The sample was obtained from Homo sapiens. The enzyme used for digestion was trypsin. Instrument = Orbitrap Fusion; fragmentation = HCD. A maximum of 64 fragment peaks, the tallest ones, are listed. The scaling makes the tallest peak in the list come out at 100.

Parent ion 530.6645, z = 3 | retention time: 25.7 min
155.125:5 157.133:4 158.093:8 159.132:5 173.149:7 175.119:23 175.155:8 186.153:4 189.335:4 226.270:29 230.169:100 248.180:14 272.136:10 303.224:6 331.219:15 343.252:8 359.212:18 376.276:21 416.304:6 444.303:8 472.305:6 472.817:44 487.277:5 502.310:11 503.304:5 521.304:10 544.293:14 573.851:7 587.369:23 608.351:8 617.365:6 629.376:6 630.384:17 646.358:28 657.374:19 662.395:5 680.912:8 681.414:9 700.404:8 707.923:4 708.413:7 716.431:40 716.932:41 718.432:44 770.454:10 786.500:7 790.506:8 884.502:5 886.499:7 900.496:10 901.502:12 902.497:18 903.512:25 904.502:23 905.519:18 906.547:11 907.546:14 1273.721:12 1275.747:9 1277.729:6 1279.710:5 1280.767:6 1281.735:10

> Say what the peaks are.
376.276: y1 +K(tmt); 587.369: y3 +PN; 472.817: y4^2+ +K(tmt); 573.851: y6^2+ +SD; 630.384: y7^2+ +I; 331.219: b1 +(tmt)-T; 444.303: b2 +I; 646.358: b4 +SD; 502.310: b5^2+ +K(tmt); 472.305: y2-H2O; 303.224: a1; 416.304: a2; 657.374: internal SDK(tmt)P; 230.169: cleaved tag

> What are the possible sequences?
  (tmt)-TISDK(tmt)PNK(tmt) (95%)

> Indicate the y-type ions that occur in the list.
y1, y3, y4, y6 and y7.